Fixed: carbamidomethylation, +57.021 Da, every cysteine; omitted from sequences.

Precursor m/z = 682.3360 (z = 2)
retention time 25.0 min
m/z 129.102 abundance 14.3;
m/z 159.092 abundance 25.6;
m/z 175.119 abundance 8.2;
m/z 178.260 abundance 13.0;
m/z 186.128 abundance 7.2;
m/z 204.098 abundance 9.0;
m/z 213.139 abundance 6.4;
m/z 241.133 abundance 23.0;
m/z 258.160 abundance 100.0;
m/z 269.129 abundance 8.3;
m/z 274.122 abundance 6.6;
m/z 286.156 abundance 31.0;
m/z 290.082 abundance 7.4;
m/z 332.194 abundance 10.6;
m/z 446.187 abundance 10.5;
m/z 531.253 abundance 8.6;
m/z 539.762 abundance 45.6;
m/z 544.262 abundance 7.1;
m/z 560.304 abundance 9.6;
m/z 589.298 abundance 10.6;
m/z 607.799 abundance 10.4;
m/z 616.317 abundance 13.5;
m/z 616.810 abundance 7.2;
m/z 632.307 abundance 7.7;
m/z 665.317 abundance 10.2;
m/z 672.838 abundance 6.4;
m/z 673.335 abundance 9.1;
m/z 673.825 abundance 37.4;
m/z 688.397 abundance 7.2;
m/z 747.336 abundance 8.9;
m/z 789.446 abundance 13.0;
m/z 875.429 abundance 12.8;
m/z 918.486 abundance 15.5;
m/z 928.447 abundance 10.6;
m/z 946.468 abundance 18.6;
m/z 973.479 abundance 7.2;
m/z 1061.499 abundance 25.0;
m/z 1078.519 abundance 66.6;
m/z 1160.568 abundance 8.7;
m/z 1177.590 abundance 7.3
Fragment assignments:
- y2 +AN, 204.098
- y3 +K, 332.194
- y5 +LD, 560.304
- y6 +K, 688.397
- y7 +T, 789.446
- y8 +E, 918.486
- y9 +C, 1078.519
- y9(2+), 539.762
- y10 +V, 1177.590
- y10(2+), 589.298
- b2 +WV, 286.156
- b3 +C, 446.187
- b9, 1160.568
- b10(2+) +A, 616.317
- y9-NH3, 1061.499
- y9-NH3(2+), 531.253
- b10-NH3(2+), 607.799
- a2, 258.160
- prec-H2O(2+), 673.335
- prec-NH3(2+), 673.825
- internal CE, 290.082
- immonium W, 159.092
Possible peptides:
1) WVCETKLDKAN - 99%
Molecular formula: C59H94N16O19S
Calculated monoisotopic mass: 1362.6602 Da
Precursor error: -2.0 ppm
Explained intensity: 72%
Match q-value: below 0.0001
Protein: Asialoglycoprotein receptor 1 (Asgr1, P34927)
Position in protein: 274-284

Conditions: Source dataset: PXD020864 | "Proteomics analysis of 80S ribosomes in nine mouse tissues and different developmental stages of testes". Organism of origin: Mus musculus. Conditions of this sample: material: liver; time: adult; extract: 80S ribosome (monosome) proteins. Digest: trypsin. MS instrument: Orbitrap Fusion Lumos | fragmentation: HCD.